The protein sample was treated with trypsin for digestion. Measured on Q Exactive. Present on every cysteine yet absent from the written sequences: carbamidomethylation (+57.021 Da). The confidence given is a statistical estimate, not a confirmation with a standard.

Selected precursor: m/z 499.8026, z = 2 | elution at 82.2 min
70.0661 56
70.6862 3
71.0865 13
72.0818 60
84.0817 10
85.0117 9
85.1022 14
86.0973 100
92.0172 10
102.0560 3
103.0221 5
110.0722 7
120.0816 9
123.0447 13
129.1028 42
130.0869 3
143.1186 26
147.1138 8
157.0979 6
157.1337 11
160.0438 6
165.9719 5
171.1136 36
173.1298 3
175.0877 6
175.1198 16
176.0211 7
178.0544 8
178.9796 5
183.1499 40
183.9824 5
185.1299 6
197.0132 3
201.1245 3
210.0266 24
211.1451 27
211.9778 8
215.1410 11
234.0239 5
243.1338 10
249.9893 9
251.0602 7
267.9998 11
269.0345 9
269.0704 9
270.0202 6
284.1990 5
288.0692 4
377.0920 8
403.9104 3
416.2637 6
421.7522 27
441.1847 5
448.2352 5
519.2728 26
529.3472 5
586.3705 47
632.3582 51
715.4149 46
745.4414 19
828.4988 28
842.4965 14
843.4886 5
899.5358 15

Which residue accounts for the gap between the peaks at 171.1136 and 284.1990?
The match is leucine or isoleucine (L/I): gap 113.0854, residue mass 113.0841.

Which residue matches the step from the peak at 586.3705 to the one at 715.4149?
Spacing 129.0444 -> glutamate (E), residue mass 129.0426.

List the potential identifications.
VAIEGLLQR
Conf.: confident, 99%

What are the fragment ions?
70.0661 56 ?
70.6862 3 ?
71.0865 13 ?
72.0818 60 immonium V
84.0817 10 ?
85.0117 9 ?
85.1022 14 ?
86.0973 100 immonium L/I
92.0172 10 ?
102.0560 3 immonium E
103.0221 5 ?
110.0722 7 ?
120.0816 9 ?
123.0447 13 ?
129.1028 42 ?
130.0869 3 ?
143.1186 26 a2
147.1138 8 ?
157.0979 6 ?
157.1337 11 ?
160.0438 6 ?
165.9719 5 ?
171.1136 36 b2
173.1298 3 ?
175.0877 6 ?
175.1198 16 y1
176.0211 7 ?
178.0544 8 ?
178.9796 5 ?
183.1499 40 ?
183.9824 5 ?
185.1299 6 ?
197.0132 3 ?
201.1245 3 ?
210.0266 24 ?
211.1451 27 ?
211.9778 8 ?
215.1410 11 ?
234.0239 5 ?
243.1338 10 ?
249.9893 9 ?
251.0602 7 ?
267.9998 11 ?
269.0345 9 ?
269.0704 9 ?
270.0202 6 ?
284.1990 5 b3
288.0692 4 ?
377.0920 8 ?
403.9104 3 ?
416.2637 6 y3
421.7522 27 ?
441.1847 5 ?
448.2352 5 ?
519.2728 26 ?
529.3472 5 y4
586.3705 47 y5
632.3582 51 ?
715.4149 46 y6
745.4414 19 ?
828.4988 28 y7
842.4965 14 ?
843.4886 5 ?
899.5358 15 y8
Probably mixed in: GVPLLAICR/2 at m/z 499.79, with b2 = 157.0979 | y3 = 448.2352 | y4 = 519.2728 | y5 = 632.3582 | y6 = 745.4414 | y7 = 842.4965